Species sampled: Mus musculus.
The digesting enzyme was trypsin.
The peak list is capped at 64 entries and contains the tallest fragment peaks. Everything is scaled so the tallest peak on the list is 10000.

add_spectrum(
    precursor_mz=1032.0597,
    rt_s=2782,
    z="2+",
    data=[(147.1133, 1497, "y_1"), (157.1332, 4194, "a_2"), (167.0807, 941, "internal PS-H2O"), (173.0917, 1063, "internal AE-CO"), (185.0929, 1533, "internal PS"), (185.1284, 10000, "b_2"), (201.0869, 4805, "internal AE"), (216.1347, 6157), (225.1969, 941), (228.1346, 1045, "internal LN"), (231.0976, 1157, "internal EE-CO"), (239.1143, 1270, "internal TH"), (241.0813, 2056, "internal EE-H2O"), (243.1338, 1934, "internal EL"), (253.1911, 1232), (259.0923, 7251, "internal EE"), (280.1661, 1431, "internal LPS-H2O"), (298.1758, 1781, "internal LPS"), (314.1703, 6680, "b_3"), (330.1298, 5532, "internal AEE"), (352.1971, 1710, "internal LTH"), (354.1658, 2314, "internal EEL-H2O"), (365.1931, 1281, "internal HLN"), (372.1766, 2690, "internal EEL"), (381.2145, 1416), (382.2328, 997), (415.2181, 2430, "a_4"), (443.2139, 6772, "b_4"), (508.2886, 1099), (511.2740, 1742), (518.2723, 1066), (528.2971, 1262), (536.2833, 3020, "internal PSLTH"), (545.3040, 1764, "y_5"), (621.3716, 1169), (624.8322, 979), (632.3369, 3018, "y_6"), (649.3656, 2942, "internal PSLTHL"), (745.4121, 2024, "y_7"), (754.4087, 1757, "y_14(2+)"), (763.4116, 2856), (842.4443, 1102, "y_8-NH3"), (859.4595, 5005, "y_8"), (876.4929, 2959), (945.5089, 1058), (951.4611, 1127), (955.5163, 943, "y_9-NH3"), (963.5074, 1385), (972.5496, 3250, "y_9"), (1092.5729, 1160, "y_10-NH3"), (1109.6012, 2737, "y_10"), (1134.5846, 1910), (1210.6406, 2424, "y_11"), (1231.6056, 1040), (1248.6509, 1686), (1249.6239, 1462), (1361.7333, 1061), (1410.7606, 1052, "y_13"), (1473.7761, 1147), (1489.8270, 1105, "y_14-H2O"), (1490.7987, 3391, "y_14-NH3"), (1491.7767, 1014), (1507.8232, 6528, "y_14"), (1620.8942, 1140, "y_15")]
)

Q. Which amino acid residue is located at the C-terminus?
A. The residue is lysine (K).

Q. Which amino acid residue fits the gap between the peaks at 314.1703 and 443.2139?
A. A gap of 129.0436 fits glutamate (E), residue mass 129.0426.

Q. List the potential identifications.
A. LAEELPSLTHLNLSGNNLK (confident)